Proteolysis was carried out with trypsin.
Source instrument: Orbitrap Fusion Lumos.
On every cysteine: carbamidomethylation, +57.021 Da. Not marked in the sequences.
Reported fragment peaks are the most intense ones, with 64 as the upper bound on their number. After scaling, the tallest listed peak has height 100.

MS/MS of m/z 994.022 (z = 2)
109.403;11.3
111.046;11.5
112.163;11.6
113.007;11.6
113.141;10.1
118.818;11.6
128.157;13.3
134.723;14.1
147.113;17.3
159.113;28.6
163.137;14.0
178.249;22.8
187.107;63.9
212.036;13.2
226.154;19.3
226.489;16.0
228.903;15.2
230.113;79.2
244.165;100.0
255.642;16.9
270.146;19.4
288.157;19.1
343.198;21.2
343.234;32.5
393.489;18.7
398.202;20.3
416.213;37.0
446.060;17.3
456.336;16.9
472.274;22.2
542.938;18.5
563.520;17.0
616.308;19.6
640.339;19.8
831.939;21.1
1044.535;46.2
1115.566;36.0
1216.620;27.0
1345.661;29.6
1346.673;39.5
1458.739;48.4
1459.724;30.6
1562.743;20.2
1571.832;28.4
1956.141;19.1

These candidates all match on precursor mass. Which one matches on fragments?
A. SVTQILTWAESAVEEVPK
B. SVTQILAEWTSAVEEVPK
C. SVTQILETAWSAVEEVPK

C, sequence SVTQILETAWSAVEEVPK. Match counts for b and y ions: 11 for A, 11 for B and 13 for C.

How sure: confident, 99%
Identified fragments:
- 147.11: y1
- 244.17: y2
- 343.23: y3
- 472.27: y4
- 1044.54: y9
- 1115.57: y10
- 1345.66: y12
- 1458.74: y13
- 1571.83: y14
- 187.11: b2
- 288.16: b3
- 416.21: b4
- 1216.62: b11
- 226.15: y2-H2O
- 270.15: b3-H2O
- 398.20: b4-H2O
- 159.11: a2
- 230.11: TQ internal
- 343.20: TQI internal
- 1346.67: y12 M+1